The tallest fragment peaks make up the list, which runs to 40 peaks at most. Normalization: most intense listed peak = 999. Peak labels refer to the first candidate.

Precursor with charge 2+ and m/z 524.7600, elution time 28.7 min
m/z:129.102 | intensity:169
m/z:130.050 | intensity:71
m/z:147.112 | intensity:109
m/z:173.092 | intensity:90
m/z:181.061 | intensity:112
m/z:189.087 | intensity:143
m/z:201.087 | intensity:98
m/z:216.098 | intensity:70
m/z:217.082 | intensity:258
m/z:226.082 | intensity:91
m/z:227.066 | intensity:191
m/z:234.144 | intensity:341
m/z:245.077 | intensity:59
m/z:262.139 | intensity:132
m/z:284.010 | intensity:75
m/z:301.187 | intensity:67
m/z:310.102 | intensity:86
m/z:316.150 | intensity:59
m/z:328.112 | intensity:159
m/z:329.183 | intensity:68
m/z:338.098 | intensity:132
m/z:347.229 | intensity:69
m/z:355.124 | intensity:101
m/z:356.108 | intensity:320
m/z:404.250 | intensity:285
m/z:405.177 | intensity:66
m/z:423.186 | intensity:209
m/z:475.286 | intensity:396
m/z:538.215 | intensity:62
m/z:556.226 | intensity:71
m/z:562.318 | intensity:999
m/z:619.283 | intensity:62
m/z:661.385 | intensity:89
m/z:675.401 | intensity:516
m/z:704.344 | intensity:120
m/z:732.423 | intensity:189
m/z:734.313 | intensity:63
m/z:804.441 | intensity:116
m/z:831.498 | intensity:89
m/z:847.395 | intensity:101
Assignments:
129.102: y1-H2O
147.112: y1
216.098: int SAG
217.082: a2
227.066: b2-H2O
234.144: y2
245.077: b2
329.183: int LSAG
347.229: y3
356.108: b3-H2O
404.250: y4
475.286: y5
556.226: b5-H2O
562.318: y6
675.401: y7
804.441: y8
Sequence: EN[Deamidated]ELSAGLSK, 99%
Modified residues: deamidation on N2; Theoretical neutral mass: 1047.5084 Da; Protein: Geminin (GMNN, O75496); Position in protein: 41-50; Measured neutral mass: 1047.505 Da; Residues whose order the peaks leave open: E1-N2

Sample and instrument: The sample was sourced from Homo sapiens. Proteins were digested with trypsin. Fragmentation was done with HCD.